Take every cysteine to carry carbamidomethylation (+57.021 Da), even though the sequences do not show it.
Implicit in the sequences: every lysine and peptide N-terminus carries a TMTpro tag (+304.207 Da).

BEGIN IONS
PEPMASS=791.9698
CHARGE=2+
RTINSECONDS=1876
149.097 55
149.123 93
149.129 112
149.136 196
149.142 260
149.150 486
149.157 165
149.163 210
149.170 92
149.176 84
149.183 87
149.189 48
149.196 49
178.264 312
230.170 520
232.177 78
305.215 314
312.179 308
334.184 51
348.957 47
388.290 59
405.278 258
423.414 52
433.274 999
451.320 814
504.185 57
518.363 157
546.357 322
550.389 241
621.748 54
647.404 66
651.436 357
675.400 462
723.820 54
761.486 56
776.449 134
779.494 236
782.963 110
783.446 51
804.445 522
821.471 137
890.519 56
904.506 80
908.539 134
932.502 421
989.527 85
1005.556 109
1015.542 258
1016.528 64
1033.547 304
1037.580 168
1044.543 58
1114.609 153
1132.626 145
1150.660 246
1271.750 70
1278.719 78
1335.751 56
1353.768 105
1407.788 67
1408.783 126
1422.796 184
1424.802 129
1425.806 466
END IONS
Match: QIEEQTVK [firm, 99%]
Formula: C57[13C]14H121N13[15N]4O22
Intensity explained: 58%
Bond coverage: 7 of 7
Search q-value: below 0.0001
Protein: Radixin (Rdx, P26043)
Position in protein: 353-360
Species: Mus musculus
Order taken from the database: none
Matched peaks:
b1: 433.274
y1: 451.320
b4: 804.445
b3: 675.400
b5: 932.502
y3: 651.436
b2: 546.357
tag ion: 305.215
b6: 1033.547
a1: 405.278
b6-18: 1015.542
y7: 1150.660
y2: 550.389
y4: 779.494
y6: 1037.580
a2: 518.363
b7-18: 1114.609
b7: 1132.626
y5: 908.539
a4: 776.449
precursor-18^2: 782.963
a6: 1005.556
a5: 904.506
a3: 647.404
b6-17: 1016.528
y4-18: 761.486
y5-18: 890.519

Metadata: Sampled organism(s): Mus musculus. Experimental condition: material: heart. The proteins underwent trypsin digestion. Acquisition details: instrument Orbitrap Fusion Lumos, fragmentation HCD.